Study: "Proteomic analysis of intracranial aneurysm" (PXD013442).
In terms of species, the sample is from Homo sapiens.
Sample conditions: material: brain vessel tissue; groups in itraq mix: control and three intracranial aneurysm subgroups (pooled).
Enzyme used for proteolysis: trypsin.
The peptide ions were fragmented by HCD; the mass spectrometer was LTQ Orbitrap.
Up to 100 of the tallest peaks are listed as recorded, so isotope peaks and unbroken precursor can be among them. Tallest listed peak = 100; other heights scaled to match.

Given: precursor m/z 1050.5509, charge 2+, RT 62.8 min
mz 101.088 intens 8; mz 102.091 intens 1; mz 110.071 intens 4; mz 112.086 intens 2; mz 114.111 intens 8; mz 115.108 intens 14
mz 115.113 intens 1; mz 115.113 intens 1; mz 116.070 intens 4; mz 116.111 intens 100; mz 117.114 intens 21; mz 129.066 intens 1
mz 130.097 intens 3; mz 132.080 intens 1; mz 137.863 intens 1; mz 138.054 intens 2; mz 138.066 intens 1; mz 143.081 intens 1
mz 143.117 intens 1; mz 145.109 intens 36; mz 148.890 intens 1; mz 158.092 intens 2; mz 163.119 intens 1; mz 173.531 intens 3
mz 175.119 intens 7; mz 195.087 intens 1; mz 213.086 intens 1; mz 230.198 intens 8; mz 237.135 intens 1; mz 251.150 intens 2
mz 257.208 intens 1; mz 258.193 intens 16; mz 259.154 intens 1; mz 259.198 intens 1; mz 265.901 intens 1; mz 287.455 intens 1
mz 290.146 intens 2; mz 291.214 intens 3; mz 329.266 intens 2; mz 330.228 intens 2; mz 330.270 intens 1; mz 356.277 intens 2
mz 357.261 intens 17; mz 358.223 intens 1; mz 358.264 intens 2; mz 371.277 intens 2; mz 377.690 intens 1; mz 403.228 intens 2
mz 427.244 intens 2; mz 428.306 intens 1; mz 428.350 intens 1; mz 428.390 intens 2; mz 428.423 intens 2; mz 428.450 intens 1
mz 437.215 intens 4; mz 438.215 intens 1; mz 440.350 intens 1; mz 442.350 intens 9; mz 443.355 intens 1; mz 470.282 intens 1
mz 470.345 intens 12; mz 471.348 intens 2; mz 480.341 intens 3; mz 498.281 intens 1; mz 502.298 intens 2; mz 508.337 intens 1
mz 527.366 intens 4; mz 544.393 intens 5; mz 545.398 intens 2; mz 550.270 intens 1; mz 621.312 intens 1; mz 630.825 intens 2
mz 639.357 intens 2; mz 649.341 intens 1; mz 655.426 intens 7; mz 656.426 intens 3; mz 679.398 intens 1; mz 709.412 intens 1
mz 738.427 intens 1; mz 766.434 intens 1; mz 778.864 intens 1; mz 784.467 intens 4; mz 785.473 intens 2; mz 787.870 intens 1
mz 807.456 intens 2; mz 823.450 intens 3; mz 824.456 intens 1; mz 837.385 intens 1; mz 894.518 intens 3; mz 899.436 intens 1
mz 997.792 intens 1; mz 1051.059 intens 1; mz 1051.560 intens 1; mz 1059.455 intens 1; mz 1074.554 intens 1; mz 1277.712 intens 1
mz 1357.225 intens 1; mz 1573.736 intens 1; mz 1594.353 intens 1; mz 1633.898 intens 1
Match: (itraq4)-IVLGQEQDSYGGK(itraq4)FDR, 99%
Modified residues: an iTRAQ 4-plex tag on the N-terminus and an iTRAQ 4-plex tag on K13; Calculated monoisotopic mass: 2099.0891 Da; Precursor mass error: -0.9 ppm; Intensity explained: 75%; From protein: Serum amyloid P-component (APCS, P02743); Position in protein: 150-165; Precursor neutral mass: 2099.087 Da; Residues whose order the peaks leave open: Q7-Y10
Peaks accounted for: [(175.119, "y1+"), (290.146, "y2+"), (437.215, "y3+"), (709.412, "y4+"), (766.434, "y5+"), (823.450, "y6+"), (1573.736, "y12+"), (258.193, "b1+"), (357.261, "b2+"), (470.345, "b3+"), (527.366, "b4+"), (655.426, "b5+"), (784.467, "b6+"), (158.092, "y1-NH3+"), (778.864, "y12-NH3++"), (894.518, "b7-H2O+"), (230.198, "a1+"), (329.266, "a2+"), (442.350, "a3+"), (330.228, "int. GK(itraq4)"), (112.086, "immonium R-NH3"), (145.109, "cleaved tag"), (114.111, "reporter ion"), (115.108, "reporter ion"), (115.113, "reporter ion"), (115.113, "reporter ion"), (116.111, "reporter ion"), (117.114, "reporter ion"), (259.198, "b1+ isotope"), (330.270, "a2+ isotope"), (358.264, "b2+ isotope"), (438.215, "y3+ isotope"), (443.355, "a3+ isotope"), (471.348, "b3+ isotope"), (656.426, "b5+ isotope"), (785.473, "b6+ isotope"), (824.456, "y6+ isotope")]